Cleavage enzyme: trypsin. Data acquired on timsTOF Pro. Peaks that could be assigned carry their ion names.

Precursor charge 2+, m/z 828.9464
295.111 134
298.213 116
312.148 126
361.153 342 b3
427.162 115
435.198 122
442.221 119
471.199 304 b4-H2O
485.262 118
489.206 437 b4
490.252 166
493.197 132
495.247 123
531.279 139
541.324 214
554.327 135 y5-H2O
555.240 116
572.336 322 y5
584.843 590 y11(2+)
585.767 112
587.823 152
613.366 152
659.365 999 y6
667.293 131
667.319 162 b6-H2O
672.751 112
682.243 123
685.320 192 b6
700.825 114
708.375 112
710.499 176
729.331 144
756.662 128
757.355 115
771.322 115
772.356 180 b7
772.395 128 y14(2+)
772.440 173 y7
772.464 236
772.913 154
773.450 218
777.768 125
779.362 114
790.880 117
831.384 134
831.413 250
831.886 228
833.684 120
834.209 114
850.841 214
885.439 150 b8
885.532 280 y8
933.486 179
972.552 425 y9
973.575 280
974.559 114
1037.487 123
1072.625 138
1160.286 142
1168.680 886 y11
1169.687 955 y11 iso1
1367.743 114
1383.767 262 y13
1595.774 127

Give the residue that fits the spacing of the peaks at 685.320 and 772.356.
The peaks are 87.036 apart, matching serine (S) with residue mass 87.032.

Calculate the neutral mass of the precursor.
Applying (m/z − 1.00728) × 2 yields 1655.878 Da.

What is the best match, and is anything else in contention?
{"LC[Carbamidomethyl]SQPVSILSPNTLK": "99%"}

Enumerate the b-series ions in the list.
b3, b4, b6, b7 and b8.

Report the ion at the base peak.
The ion y6 accounts for m/z 659.365: the last 6 residues (SPNTLK), charge 1+.

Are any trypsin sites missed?
There are none.